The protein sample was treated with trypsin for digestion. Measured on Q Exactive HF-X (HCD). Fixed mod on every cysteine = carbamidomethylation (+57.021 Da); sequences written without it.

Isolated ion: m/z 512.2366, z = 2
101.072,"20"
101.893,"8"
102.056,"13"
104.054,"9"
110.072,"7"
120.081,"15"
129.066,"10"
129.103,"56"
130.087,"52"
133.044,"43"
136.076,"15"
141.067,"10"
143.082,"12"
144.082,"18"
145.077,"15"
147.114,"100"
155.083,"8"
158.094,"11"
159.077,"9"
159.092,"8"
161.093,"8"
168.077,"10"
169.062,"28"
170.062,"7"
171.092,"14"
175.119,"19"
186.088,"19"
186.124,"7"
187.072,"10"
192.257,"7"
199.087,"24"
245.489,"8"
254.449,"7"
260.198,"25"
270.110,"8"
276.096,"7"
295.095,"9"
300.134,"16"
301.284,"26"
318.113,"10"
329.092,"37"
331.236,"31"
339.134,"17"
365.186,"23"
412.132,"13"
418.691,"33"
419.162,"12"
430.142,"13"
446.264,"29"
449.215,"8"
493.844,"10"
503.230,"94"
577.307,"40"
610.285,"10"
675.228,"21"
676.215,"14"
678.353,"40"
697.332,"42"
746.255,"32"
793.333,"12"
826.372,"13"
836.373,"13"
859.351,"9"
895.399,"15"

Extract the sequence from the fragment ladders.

Given a precursor m/z of 512.2366 and a charge of 2+, the neutral mass equals 1022.459 Da.

Start at 19.018 (water plus a proton) and follow the y series from the C-terminus:
y1 147.114: +128.096 = K
y2 260.198: +113.084 = L/I
y3 331.236: +71.038 = A
y4 446.264: +115.028 = D
y5 577.307: +131.043 = M
y6 678.353: +101.046 = T
y8 895.399: +217.046 = a gap consistent with C(+57.02) + G
Last y ion to whole peptide (MH+): 128.07 = Q

From these steps alone: Q(217.046 Da)TMDALK. L = Leu or Ile.

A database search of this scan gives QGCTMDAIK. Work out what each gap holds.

Gap 217.046 -> GC(cam) (217.052)
Peptide mass: 1022.453 Da (calculated).

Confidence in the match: 99%
Peak assignments:
  147.11 y1
  503.23 parent-H2O 2+
  129.10 y1-H2O
  130.09 y1-NH3
  133.04 immonium C(cam)
  577.31 y5
  678.35 y6
  329.09 b3-NH3
  331.24 y3
  446.26 y4
  169.06 b2-NH3
  260.20 y2
  675.23 b6-H2O
  101.07 a1
  186.09 b2
  895.40 y8
  676.22 b6-NH3
  430.14 b4-NH3
  419.16 internal-TMDA
  158.09 a2
  187.07 internal-DA
  168.08 b2-H2O
  318.11 internal-MDA
  859.35 b8-H2O
  159.08 internal-DA-CO
  104.05 immonium M